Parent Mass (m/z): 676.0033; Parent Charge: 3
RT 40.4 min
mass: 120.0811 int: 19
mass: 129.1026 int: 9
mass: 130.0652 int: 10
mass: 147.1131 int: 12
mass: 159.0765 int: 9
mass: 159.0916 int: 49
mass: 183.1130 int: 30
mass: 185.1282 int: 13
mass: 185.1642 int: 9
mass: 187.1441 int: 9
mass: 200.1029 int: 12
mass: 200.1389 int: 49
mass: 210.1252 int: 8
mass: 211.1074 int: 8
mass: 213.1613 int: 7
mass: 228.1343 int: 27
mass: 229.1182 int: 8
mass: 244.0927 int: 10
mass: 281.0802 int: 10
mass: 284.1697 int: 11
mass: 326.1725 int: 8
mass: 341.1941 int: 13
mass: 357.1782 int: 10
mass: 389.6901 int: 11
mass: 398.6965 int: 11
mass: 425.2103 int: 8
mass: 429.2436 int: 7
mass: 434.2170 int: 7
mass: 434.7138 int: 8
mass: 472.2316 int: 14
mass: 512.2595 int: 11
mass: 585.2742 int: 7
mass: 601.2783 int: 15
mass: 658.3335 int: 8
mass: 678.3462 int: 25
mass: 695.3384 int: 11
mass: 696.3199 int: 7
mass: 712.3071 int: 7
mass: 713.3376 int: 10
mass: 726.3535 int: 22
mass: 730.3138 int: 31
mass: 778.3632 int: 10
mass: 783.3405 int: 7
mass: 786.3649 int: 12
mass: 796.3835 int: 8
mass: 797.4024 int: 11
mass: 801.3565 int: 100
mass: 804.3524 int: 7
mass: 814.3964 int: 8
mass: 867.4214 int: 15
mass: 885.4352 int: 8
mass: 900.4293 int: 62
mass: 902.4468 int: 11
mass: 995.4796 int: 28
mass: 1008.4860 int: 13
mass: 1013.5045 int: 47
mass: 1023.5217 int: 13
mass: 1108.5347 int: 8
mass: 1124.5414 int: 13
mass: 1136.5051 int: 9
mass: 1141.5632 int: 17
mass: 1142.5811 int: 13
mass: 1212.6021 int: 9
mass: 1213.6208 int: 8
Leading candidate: QVIDQETAQLVAEEMGHK
How sure: 99%
PTMs: none
Chemical formula: C85H140N24O31S
Monoisotopic mass: 2024.9837 Da
Precursor mass error: +2.2 ppm
Matched intensity: 61%
Cleavages seen: 13 of 17
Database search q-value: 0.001
Organism: Escherichia coli
Precursor neutral mass: 2024.988 Da
Order not shown by the fragments: Q1-V2, I3-E6
Ions assigned: 129.1026 -> y1-H2O | 147.1131 -> y1 | 185.1642 -> internal VI-CO | 200.1029 -> internal AQ | 200.1389 -> a2 | 210.1252 -> b2-H2O | 211.1074 -> b2-NH3 | 213.1613 -> internal VI | 228.1343 -> b2 | 229.1182 -> internal ID | 244.0927 -> internal DQ | 284.1697 -> y2 | 341.1941 -> y3 | 357.1782 -> internal IDQ | 472.2316 -> y4 | 601.2783 -> y5 | 695.3384 -> b6-H2O | 696.3199 -> b6-NH3 | 712.3071 -> y6-H2O | 713.3376 -> b6 | 730.3138 -> y6 | 783.3405 -> y7-H2O | 796.3835 -> b7-H2O | 801.3565 -> y7 | 814.3964 -> b7 | 867.4214 -> b8-H2O | 885.4352 -> b8 | 900.4293 -> y8 | 995.4796 -> b9-H2O | 1013.5045 -> b9 | 1124.5414 -> y10-NH3 | 1141.5632 -> y10 | 1212.6021 -> y11

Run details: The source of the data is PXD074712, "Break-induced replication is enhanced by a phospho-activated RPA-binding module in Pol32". The study's record names Escherichia coli and Saccharomyces cerevisiae. Trx-Pol32 RBM kinase reactions were reduced with TCEP, alkylated with iodoacetamide, desalted, digested with trypsin, cleaned up on C18, with optional TiO2 phosphopeptide enrichment. nanoLC on PepMap Neo C18, Orbitrap Exploris 480 with FAIMS, DDA HCD. Sample conditions: material: recombinant Trx-Pol32 RBM (aa 248-264) fusion protein expressed in E. coli; treatment: in vitro kinase reaction with TAP-tagged Rim11. The peptides result from digestion with trypsin. Fragmentation by HCD; spectra measured on Orbitrap Exploris 480.